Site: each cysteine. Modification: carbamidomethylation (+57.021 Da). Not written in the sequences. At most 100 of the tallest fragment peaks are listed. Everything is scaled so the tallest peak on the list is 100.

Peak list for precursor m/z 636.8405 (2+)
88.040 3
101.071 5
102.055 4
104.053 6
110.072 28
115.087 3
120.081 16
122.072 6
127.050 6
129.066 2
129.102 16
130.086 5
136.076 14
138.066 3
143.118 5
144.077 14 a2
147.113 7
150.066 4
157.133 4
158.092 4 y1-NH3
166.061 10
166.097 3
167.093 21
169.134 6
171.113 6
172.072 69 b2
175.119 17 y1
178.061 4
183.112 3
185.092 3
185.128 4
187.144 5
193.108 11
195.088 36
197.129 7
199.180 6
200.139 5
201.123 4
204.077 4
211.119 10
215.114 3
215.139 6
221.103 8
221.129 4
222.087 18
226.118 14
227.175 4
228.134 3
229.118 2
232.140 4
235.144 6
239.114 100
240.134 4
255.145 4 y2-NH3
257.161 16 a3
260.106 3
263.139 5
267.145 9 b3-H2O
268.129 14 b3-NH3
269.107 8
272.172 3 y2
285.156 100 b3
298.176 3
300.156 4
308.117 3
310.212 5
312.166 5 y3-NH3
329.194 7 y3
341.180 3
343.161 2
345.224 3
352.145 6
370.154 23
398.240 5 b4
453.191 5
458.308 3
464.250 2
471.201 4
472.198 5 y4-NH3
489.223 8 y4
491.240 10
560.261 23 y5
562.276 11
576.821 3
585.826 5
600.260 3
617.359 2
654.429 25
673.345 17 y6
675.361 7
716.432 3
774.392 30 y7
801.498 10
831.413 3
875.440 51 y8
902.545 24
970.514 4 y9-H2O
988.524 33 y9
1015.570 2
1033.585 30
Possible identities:
  NGLLTTLACGPR - secure, 99%
Modifications: only the fixed ones; Monoisotopic mass: 1271.6656 Da; Intensity explained: 39%; Cleavages seen: 10 of 11; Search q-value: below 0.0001; Protein: Glycerol kinase (glpK, B6ER09); Protein positions: 285-296; Taxon: Aliivibrio salmonicida; Precursor neutral mass: 1271.666 Da

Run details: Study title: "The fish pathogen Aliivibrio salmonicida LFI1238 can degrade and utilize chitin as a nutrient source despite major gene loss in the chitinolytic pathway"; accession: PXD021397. Species sampled: Aliivibrio salmonicida LFI1238. Enzyme: trypsin. Mass spectrometer Q Exactive, fragmentation HCD.